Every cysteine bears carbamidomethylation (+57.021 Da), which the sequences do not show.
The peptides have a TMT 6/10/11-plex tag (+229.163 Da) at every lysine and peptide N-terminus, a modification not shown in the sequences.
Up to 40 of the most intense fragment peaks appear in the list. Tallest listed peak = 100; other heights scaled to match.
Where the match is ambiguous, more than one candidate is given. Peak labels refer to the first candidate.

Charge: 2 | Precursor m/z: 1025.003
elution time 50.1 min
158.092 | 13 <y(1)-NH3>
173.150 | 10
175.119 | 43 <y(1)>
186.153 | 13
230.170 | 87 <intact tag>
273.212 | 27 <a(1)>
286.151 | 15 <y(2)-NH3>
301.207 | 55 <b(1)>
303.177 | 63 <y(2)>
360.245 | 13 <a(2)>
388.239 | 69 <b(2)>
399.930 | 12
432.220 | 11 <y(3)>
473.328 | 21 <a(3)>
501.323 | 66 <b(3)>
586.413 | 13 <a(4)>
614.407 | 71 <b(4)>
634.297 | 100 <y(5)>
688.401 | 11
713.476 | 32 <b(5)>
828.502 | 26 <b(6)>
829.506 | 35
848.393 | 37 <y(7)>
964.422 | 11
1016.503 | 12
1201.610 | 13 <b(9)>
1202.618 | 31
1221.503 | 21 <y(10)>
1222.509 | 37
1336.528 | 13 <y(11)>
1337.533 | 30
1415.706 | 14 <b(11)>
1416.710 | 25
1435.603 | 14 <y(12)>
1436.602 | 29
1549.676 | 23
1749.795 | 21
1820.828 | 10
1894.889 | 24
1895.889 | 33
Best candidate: ASLLVDEEDVDAMEQR
Reliability: 0.99
Also possible: none
Molecular formula: C82[13C]4H142N21[15N]O33S
Matched intensity: 69%
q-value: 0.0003
Protein match: Nuclear pore complex protein Nup98-Nup96 (Nup98, P49793)
Taxon: Rattus norvegicus
Precursor neutral mass: 2047.991 Da
Stretches of unproven order: E7-D9, V10-D11, A12-M13

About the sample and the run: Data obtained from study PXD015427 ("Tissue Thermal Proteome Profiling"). Origin (species): Rattus norvegicus. For digestion, trypsin was used. Data were collected with HCD fragmentation on Q Exactive.